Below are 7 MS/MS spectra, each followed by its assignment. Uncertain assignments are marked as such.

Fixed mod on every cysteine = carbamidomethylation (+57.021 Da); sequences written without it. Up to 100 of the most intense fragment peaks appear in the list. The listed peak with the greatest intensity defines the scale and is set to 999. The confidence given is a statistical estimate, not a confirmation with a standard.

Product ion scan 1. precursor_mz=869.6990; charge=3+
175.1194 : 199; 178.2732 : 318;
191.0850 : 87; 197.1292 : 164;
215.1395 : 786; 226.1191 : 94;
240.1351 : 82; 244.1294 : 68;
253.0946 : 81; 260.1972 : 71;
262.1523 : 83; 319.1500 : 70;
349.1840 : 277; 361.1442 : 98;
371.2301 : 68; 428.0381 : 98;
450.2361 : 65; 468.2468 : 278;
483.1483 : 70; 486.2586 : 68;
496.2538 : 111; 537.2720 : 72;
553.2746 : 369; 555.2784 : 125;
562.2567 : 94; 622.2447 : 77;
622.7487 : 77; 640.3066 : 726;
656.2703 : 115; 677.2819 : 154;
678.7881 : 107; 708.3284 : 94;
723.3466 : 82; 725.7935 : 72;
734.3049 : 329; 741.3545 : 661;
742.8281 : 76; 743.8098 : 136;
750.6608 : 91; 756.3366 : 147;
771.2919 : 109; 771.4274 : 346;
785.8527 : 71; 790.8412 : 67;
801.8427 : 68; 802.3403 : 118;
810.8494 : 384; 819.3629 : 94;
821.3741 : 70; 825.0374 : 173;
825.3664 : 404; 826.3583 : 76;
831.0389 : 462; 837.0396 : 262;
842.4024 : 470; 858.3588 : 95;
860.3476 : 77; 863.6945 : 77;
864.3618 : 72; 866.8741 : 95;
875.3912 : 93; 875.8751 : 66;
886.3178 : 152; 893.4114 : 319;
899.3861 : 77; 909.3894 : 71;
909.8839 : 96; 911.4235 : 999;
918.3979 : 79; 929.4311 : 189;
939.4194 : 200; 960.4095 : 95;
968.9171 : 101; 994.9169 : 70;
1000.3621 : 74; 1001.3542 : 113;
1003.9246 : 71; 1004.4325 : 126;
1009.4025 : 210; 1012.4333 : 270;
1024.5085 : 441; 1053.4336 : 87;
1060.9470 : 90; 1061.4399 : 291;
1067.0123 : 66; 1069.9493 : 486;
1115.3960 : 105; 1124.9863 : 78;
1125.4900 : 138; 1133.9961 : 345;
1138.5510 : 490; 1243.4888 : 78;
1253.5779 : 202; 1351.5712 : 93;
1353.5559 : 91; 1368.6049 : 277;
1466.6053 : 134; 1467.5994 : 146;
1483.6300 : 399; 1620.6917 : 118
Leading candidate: EIKDSTSQHDDDNIS(ph)TTSGFSSR
Confidence: 95%
Share of listed intensity explained: 58%; Measured neutral mass: 2606.075 Da; Order not shown by the fragments: E1-K3, S5-I14
Labelled peaks: 911.4235 (y9-H3PO4); 215.1395 (a2); 640.3066 (y6); 741.3545 (y7); 1138.5510 (y11-H3PO4); 1069.9493 (y20-H3PO4 2+); 842.4024 (y8); 1024.5085 (y10-H3PO4); 1483.6300 (y14-H3PO4); 810.8494 (y15-H3PO4 2+); 553.2746 (y5); 1133.9961 (y21-H3PO4 2+); 734.3049 (b13-H2O 2+); 468.2468 (b4-H2O); 1368.6049 (y13-H3PO4); 349.1840 (y3); 1012.4333 (y19-H3PO4 2+); 837.0396 (p-H3PO4 3+); 1009.4025 (y9); 1253.5779 (y12-H3PO4); 175.1194 (y1); 677.2819 (b12-H2O 2+); 1467.5994 (b13-H2O); 555.2784 (b5-H2O); 1620.6917 (y15-H3PO4); 496.2538 (y4); 968.9171 (y18-H3PO4 2+); 562.2567 (b10-H2O 2+); 1353.5559 (b12-H2O); 262.1523 (y2); 723.3466 (y7-H2O); 253.0946 (internal HD); 918.3979 (y17-H3PO4 2+); 863.6945 (p-H2O 3+); 483.1483 (internal HDDD); 486.2586 (b4); 244.1294 (internal KD); 371.2301 (b3); 790.8412 (b14-H2O 2+)

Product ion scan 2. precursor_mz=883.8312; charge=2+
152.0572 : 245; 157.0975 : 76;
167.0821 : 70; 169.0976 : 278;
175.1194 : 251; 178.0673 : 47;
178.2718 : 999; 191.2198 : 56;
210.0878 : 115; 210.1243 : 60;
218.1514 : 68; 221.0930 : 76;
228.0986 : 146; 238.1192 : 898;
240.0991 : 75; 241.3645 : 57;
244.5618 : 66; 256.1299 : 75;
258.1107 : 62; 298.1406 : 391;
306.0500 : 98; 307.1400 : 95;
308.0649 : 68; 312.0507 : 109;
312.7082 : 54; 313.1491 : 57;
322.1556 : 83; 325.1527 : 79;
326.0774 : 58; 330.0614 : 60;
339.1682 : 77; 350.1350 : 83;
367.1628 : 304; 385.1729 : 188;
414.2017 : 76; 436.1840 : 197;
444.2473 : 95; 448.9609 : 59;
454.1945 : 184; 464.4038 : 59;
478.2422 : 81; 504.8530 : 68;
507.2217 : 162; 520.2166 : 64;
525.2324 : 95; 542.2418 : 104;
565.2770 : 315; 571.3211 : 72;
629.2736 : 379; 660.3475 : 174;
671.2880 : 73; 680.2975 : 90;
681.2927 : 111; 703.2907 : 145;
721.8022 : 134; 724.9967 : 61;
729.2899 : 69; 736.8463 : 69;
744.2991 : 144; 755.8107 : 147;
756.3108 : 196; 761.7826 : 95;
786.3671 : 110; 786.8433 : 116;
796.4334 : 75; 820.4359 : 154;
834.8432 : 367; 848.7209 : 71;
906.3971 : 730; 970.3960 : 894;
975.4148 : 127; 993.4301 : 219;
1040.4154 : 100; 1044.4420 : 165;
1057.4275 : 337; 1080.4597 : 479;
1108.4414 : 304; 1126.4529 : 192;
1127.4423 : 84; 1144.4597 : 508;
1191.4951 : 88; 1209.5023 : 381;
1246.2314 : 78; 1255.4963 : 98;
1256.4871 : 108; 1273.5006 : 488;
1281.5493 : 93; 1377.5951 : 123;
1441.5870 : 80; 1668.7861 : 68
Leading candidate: ASS(ph)PAESSPEDSGYM(ox)R
Confidence: 95%
Share of listed intensity explained: 51%; Measured neutral mass: 1765.648 Da; Order not shown by the fragments: A1-S3, P4-A5, P9-E10, G13-Y14
Labelled peaks: 970.3960 (y8); 906.3971 (y8-CH4SO); 1144.4597 (y10); 1273.5006 (y11); 1080.4597 (y10-CH4SO); 298.1406 (internal PAE); 1209.5023 (y11-CH4SO); 629.2736 (y5); 834.8432 (p-H3PO4 2+); 1057.4275 (y9); 565.2770 (y5-CH4SO); 175.1194 (y1); 993.4301 (y9-CH4SO); 756.3108 (y14-H3PO4 2+ M+1); 1126.4529 (y10-H2O); 385.1729 (internal PAES); 755.8107 (y14-H3PO4 2+); 228.0986 (b3-H3PO4); 744.2991 (y6); 1377.5951 (y13-CH4SO); 1256.4871 (y11-NH3); 542.2418 (y4); 1040.4154 (b11-H3PO4); 1255.4963 (y11-H2O); 525.2324 (b6-H3PO4); 680.2975 (y6-CH4SO); 1127.4423 (b12-H3PO4); 322.1556 (y2); 478.2422 (y4-CH4SO); 1441.5870 (y13); 325.1527 (b4-H3PO4); 308.0649 (b3-H2O); 520.2166 (y9-H2O 2+); 326.0774 (b3)

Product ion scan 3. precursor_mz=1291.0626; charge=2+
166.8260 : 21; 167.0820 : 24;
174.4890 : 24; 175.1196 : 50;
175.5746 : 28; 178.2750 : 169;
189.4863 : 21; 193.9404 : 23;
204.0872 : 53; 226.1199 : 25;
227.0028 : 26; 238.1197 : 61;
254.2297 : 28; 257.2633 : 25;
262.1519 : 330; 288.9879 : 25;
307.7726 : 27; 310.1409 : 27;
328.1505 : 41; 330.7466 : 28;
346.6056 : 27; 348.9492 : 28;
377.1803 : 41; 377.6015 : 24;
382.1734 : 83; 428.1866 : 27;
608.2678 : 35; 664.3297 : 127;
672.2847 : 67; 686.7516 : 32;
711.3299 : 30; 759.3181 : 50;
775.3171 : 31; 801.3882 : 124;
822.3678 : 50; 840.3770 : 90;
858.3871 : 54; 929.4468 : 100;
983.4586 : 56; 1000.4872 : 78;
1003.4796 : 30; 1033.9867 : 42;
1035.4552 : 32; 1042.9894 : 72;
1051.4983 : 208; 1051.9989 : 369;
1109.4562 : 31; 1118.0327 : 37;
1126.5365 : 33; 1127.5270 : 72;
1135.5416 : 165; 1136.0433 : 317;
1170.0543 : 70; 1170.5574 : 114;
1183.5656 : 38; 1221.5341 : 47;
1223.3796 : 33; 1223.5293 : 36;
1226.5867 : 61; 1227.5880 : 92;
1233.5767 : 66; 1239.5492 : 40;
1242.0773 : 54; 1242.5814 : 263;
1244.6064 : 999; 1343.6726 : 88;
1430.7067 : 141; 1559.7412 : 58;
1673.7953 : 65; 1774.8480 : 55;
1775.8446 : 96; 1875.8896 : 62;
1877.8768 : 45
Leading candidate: SGS(ph)PAPETTNESVPFAQHSSLDSR
Confidence: 90%
Other possibilities: S(ph)GSPAPETTNESVPFAQHSSLDSR (confidence 5%)
These differ only in where the modification sits.
Share of listed intensity explained: 70%; Measured neutral mass: 2580.111 Da; Order not shown by the fragments: S1-S3, P4-A5, P6-E7, P14-F15, S19-L21
Labelled peaks, assuming the first: 1244.6064 (y11); 1051.9989 (y19 2+ M+1); 262.1519 (y2); 1136.0433 (y21 2+ M+1); 1051.4983 (y19 2+); 1135.5416 (y21 2+); 1430.7067 (y13); 664.3297 (y6); 801.3882 (y7); 1170.5574 (y22-H3PO4 2+ M+1); 929.4468 (y8); 1775.8446 (y16 M+1); 1227.5880 (y11-NH3); 1343.6726 (y12); 382.1734 (b5-H3PO4); 1000.4872 (y9); 1042.9894 (y19-NH3 2+); 1170.0543 (y22-H3PO4 2+); 672.2847 (internal PETTNE); 1673.7953 (y15); 1875.8896 (y17); 1226.5867 (y11-H2O); 1559.7412 (y14); 983.4586 (y9-NH3); 1774.8480 (y16); 1242.0773 (p-H3PO4 2+); 175.1196 (y1); 328.1505 (internal PET); 377.1803 (y3); 1239.5492 (b13-H3PO4); 608.2678 (b7-H3PO4); 1126.5365 (y21-H2O 2+); 310.1409 (internal PET-H2O)

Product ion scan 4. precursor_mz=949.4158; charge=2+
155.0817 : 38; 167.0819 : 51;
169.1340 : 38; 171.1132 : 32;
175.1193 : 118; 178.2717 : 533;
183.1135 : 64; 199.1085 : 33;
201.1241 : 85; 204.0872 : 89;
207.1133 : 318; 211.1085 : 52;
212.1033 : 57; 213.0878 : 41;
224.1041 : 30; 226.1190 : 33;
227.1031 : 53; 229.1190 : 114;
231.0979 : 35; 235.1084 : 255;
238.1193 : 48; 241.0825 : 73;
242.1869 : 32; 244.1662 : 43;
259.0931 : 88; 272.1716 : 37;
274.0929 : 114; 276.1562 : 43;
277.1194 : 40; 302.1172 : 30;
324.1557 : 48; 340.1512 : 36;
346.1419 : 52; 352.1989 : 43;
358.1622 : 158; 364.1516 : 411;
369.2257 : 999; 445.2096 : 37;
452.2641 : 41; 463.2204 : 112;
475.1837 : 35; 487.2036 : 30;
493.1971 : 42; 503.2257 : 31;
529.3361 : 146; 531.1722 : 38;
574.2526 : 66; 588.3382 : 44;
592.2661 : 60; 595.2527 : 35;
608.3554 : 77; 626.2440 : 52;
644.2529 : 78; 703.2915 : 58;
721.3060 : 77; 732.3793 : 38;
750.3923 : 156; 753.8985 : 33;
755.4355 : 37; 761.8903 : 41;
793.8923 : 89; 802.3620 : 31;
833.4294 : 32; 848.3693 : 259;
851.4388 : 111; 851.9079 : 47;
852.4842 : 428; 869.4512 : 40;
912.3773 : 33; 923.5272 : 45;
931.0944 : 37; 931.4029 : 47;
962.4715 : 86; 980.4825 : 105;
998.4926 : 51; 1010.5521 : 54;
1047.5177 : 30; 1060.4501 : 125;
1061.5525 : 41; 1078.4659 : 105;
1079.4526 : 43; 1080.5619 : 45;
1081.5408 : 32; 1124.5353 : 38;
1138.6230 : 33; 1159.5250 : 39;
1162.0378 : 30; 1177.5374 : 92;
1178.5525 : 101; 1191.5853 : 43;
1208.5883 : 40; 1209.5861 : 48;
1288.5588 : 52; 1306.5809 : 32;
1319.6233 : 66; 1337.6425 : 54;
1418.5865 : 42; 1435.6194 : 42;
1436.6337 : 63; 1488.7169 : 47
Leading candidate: SFEVEEVETPNST(ph)PPR
Confidence: 90%
Other possibilities: SFEVEEVETPNS(ph)TPPR (confidence 5%)
These differ only in where the modification sits.
Share of listed intensity explained: 60%; Measured neutral mass: 1896.817 Da; Order not shown by the fragments: S1-F2, E8-T9, P10-T13
Labelled peaks, assuming the first: 369.2257 (y3); 364.1516 (b3); 207.1133 (a2); 848.3693 (y7); 235.1084 (b2); 358.1622 (internal EVE); 750.3923 (y7-H3PO4); 1060.4501 (y9-H2O); 175.1193 (y1); 229.1190 (internal EV); 463.2204 (b4); 851.4388 (y8-H3PO4); 980.4825 (y9-H3PO4); 1078.4659 (y9); 1178.5525 (y10 M+1); 1177.5374 (y10); 259.0931 (internal EE); 201.1241 (internal EV-CO); 721.3060 (b6); 241.0825 (internal EE-H2O); 574.2526 (b5-H2O); 1436.6337 (y12 M+1); 592.2661 (b5); 703.2915 (b6-H2O); 212.1033 (internal PN); 1337.6425 (y12-H3PO4); 211.1085 (internal EV-H2O); 346.1419 (b3-H2O); 1288.5588 (y11-H2O); 1209.5861 (y11-H3PO4 M+1); 931.4029 (b8-H2O); 352.1989 (y3-NH3); 1079.4526 (y9 M+1); 1435.6194 (y12); 1418.5865 (y12-NH3); 452.2641 (y4-H3PO4); 213.0878 (internal ET-H2O); 1208.5883 (y11-H3PO4); 277.1194 (internal FE); 1159.5250 (y10-H2O); 445.2096 (b4-H2O); 272.1716 (y2); 340.1512 (internal EVE-H2O); 231.0979 (internal ET); 199.1085 (internal TP); 171.1132 (internal TP-CO); 1306.5809 (y11); 802.3620 (b7-H2O); 487.2036 (internal EVEE)

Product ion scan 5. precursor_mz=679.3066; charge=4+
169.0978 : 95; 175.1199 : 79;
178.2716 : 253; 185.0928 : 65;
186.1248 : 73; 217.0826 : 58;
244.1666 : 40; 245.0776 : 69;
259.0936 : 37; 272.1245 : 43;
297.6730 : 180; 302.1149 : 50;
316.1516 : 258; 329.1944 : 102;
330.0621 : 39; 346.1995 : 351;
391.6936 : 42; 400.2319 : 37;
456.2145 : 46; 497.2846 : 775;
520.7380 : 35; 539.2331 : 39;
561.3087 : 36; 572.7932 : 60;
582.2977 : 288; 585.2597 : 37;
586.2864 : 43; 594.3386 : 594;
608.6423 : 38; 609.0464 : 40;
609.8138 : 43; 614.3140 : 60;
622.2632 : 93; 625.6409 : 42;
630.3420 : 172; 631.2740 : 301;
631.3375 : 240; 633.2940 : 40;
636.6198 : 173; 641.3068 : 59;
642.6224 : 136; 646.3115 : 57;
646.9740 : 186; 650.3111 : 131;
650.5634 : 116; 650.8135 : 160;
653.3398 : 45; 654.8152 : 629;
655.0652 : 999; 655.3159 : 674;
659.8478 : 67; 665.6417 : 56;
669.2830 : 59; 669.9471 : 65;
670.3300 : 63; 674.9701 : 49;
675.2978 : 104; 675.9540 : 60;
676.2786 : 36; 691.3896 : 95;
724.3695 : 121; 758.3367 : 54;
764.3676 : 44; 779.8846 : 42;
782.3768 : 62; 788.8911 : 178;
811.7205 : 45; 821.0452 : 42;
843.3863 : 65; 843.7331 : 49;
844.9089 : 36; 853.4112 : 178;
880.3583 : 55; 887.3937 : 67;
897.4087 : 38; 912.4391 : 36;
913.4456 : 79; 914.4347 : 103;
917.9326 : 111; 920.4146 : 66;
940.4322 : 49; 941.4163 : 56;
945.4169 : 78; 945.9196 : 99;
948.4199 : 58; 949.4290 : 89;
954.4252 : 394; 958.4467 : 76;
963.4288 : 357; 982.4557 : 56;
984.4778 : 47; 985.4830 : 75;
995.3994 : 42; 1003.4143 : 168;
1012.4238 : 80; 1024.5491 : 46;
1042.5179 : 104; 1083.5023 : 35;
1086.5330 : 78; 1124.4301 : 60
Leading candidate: SPS(ph)RDKEEEEEERPGTSPPPAPGR
Confidence: 60%
Other possibilities: S(ph)PSRDKEEEEEERPGTSPPPAPGR (confidence 40%)
These differ only in where the modification sits.
Measured neutral mass: 2713.197 Da
Labelled peaks, assuming the first: 655.0652 (p-H3PO4 4+ M+1); 497.2846 (y5); 655.3159 (p-H3PO4 4+ M+2); 654.8152 (p-H3PO4 4+); 594.3386 (y6); 963.4288 (b17-H3PO4 2+); 346.1995 (y7 2+); 297.6730 (y6 2+); 788.8911 (y15 2+); 853.4112 (y16 2+); 1003.4143 (b17-H2O 2+); 724.3695 (y14 2+); 917.9326 (y17 2+); 329.1944 (y3); 691.3896 (y7); 169.0978 (internal PA); 1012.4238 (b17 2+); 175.1199 (y1); 659.8478 (y13 2+); 185.0928 (b2); 782.3768 (b7-H3PO4); 982.4557 (y18 2+); 880.3583 (b7); 456.2145 (b8-H3PO4 2+); 653.3398 (b6-H3PO4); 779.8846 (y15-H2O 2+); 391.6936 (b7-H3PO4 2+); 633.2940 (y22 4+); 585.2597 (b10-H3PO4 2+); 400.2319 (y4); 259.0936 (internal EE); 844.9089 (y16-NH3 2+); 520.7380 (b9-H3PO4 2+)

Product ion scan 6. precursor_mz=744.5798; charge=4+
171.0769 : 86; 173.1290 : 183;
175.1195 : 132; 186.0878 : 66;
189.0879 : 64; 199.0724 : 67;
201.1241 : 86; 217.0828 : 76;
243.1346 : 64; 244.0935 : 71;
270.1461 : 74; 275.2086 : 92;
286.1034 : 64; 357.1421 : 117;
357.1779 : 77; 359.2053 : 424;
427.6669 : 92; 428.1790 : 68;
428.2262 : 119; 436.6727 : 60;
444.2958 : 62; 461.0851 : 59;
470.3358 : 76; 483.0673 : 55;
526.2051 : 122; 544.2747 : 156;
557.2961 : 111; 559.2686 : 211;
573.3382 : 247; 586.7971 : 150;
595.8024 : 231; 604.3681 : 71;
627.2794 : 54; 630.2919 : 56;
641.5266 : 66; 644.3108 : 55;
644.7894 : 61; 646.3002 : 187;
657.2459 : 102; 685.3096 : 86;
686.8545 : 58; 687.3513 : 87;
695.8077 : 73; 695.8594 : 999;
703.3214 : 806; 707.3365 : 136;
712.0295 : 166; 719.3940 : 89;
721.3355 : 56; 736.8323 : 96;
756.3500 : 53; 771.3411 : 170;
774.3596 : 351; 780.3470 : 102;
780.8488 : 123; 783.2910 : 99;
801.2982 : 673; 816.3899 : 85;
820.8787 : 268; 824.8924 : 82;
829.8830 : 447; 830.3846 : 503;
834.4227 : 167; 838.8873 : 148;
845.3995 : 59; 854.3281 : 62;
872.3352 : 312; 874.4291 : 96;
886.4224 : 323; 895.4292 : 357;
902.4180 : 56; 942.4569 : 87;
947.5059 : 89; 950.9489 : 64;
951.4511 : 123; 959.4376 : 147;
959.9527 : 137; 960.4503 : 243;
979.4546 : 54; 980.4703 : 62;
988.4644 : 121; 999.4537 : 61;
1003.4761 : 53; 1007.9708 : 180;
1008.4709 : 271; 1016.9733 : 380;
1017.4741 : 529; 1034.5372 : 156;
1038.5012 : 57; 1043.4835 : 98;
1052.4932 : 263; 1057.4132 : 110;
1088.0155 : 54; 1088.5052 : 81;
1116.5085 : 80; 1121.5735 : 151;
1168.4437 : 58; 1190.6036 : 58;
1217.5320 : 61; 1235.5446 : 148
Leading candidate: not identified
Measured neutral mass: 2974.290 Da

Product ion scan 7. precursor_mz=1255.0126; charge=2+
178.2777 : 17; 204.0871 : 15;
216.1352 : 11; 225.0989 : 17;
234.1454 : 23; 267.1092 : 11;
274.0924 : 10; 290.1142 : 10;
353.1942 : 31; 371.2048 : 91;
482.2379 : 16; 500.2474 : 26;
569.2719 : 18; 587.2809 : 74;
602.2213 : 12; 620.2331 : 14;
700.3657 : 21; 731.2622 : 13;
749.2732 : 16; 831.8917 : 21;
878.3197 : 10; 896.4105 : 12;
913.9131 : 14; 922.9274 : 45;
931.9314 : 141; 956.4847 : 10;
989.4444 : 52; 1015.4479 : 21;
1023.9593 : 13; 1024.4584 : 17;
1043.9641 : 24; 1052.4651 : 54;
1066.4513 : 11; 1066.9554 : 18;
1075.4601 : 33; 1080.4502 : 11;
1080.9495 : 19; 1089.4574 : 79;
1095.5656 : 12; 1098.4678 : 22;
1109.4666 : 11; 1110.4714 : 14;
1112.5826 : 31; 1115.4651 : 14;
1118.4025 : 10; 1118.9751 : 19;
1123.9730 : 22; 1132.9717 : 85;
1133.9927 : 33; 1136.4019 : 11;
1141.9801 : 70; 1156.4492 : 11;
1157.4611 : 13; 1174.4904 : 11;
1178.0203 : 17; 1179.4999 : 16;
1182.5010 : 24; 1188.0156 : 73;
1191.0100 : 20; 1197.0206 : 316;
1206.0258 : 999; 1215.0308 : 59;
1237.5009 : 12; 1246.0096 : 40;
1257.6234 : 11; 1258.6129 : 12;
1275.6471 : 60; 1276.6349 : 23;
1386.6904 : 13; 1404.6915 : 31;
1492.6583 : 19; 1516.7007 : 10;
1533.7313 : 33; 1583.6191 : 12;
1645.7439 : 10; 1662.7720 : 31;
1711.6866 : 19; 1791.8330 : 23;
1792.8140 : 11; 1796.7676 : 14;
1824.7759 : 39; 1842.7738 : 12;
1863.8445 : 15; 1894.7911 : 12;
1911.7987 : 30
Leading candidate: GSYGS(ph)DAEEEEYRQQLSEHSK
Confidence: 99%
Share of listed intensity explained: 70%; Measured neutral mass: 2508.011 Da; Order not shown by the fragments: G1-S5, S20-K21
Labelled peaks: 1206.0258 (p-H3PO4 2+); 931.9314 (y15 2+); 371.2048 (y3); 1132.9717 (b20-H3PO4 2+); 1089.4574 (b19-H3PO4 2+); 587.2809 (y5); 1275.6471 (y10); 1052.4651 (y18-H3PO4 2+); 989.4444 (y16 2+); 922.9274 (y15-H2O 2+); 1246.0096 (p-H2O 2+); 1824.7759 (b16-H3PO4); 1133.9927 (y19-H3PO4 2+); 1533.7313 (y12); 1112.5826 (y9); 1404.6915 (y11); 353.1942 (y3-H2O); 1662.7720 (y13); 1911.7987 (b17-H3PO4); 500.2474 (y4); 1276.6349 (y10 M+1); 1791.8330 (y14); 234.1454 (y2); 700.3657 (y6); 831.8917 (y13 2+); 1711.6866 (b15-H3PO4); 569.2719 (y5-H2O); 1024.4584 (y17-H3PO4 2+ M+1); 225.0989 (internal HS); 482.2379 (y4-H2O); 749.2732 (b8-H3PO4); 620.2331 (b7-H3PO4); 1386.6904 (y11-H2O); 1023.9593 (y17-H3PO4 2+); 1095.5656 (y9-NH3); 1583.6191 (b14-H3PO4); 896.4105 (y14 2+); 1258.6129 (y10-NH3); 267.1092 (internal EH); 1136.4019 (b11-H3PO4); 1792.8140 (y14 M+1); 216.1352 (y2-H2O); 878.3197 (b9-H3PO4); 1645.7439 (y13-NH3); 290.1142 (b3-H2O); 956.4847 (y8); 1516.7007 (y12-NH3)

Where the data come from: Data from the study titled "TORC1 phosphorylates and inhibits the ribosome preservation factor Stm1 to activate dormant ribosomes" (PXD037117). Organisms in this study: Saccharomyces cerevisiae and Homo sapiens. Note that the instrument was Orbitrap Fusion Lumos.